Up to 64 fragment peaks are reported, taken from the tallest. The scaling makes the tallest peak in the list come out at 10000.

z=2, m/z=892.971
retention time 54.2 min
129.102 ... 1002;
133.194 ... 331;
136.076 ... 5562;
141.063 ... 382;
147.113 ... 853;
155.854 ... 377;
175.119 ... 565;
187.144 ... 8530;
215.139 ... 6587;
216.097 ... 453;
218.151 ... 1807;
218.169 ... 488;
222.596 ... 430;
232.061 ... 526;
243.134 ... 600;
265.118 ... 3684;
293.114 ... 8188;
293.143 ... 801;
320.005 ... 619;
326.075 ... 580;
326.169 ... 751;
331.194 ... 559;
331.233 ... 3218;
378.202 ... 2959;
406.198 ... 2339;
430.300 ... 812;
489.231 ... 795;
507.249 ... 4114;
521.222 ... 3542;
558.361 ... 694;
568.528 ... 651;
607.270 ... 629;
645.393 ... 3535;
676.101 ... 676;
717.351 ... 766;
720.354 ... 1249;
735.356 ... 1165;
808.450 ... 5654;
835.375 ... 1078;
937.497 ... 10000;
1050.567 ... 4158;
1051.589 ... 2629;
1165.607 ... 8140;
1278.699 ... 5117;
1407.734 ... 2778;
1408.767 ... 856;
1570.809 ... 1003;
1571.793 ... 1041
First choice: TLYELDIEYSQVLAK
Confidence: 0.99
Mods: none; Molecular formula: C82H129N17O27; Calculated monoisotopic mass: 1783.9244 Da; Source protein: Ferrochelatase, mitochondrial (FECH, P22830); Species: Homo sapiens; Residues whose order the peaks leave open: T1-L2
Peak annotations:
129.102 ... 1002 y1-H2O;
133.194 ... 331 ?;
136.076 ... 5562 immonium Y;
141.063 ... 382 ?;
147.113 ... 853 y1;
155.854 ... 377 ?;
175.119 ... 565 ?;
187.144 ... 8530 a2;
215.139 ... 6587 b2;
216.097 ... 453 SQ internal;
218.151 ... 1807 y2;
218.169 ... 488 ?;
222.596 ... 430 ?;
232.061 ... 526 ?;
243.134 ... 600 EL internal;
265.118 ... 3684 YE-CO internal;
293.114 ... 8188 YE internal;
293.143 ... 801 ?;
320.005 ... 619 ?;
326.075 ... 580 ?;
326.169 ... 751 ?;
331.194 ... 559 ?;
331.233 ... 3218 y3;
378.202 ... 2959 b3;
406.198 ... 2339 LYE internal;
430.300 ... 812 y4;
489.231 ... 795 b4-H2O;
507.249 ... 4114 b4;
521.222 ... 3542 YELD internal;
558.361 ... 694 y5;
568.528 ... 651 ?;
607.270 ... 629 ?;
645.393 ... 3535 y6;
676.101 ... 676 ?;
717.351 ... 766 b6-H2O;
720.354 ... 1249 ?;
735.356 ... 1165 b6;
808.450 ... 5654 y7;
835.375 ... 1078 ?;
937.497 ... 10000 y8;
1050.567 ... 4158 ?;
1051.589 ... 2629 ?;
1165.607 ... 8140 y10;
1278.699 ... 5117 y11;
1407.734 ... 2778 y12;
1408.767 ... 856 ?;
1570.809 ... 1003 y13;
1571.793 ... 1041 ?

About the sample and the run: Sample origin: Homo sapiens. Fragmentation = HCD.